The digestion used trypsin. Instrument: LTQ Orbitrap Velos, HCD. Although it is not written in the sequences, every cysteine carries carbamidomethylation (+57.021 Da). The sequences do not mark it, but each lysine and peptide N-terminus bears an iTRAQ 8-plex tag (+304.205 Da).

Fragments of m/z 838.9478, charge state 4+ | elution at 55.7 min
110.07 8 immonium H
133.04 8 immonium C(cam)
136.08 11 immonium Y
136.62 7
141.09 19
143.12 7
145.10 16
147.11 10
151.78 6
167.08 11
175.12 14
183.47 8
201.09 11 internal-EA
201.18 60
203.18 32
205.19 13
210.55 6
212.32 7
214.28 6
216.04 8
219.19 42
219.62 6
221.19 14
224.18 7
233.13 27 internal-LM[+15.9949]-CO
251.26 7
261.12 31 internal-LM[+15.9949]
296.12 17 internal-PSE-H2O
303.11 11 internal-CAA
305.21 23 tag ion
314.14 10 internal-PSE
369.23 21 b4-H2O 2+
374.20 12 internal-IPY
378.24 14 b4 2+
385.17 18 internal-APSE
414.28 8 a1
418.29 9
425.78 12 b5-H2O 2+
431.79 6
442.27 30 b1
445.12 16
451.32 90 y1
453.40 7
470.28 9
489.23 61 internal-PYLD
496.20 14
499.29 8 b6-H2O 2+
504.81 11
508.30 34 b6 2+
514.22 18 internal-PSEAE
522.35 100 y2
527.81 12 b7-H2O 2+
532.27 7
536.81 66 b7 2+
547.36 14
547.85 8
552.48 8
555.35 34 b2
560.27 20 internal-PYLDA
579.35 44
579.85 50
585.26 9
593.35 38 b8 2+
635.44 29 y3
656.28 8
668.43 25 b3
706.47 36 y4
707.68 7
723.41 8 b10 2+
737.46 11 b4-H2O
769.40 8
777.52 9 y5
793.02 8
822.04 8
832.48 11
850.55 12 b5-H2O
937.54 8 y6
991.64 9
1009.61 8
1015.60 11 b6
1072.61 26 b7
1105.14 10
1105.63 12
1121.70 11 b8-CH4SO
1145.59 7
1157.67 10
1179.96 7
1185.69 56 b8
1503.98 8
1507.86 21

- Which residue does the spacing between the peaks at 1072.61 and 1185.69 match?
  Taking the difference yields 113.08, in agreement with leucine or isoleucine (L/I), residue mass 113.08.

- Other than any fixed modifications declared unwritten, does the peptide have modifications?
  Yes, namely oxidation on M6.

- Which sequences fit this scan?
  HLLSLM[+15.9949]GIPYLDAPSEAEASCAALAK
Chance of being right: 99%

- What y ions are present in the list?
  y1, y2, y3, y4, y5 and y6.

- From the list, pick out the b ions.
  b1, b2, b3, b4, b6, b7, b8 and b10.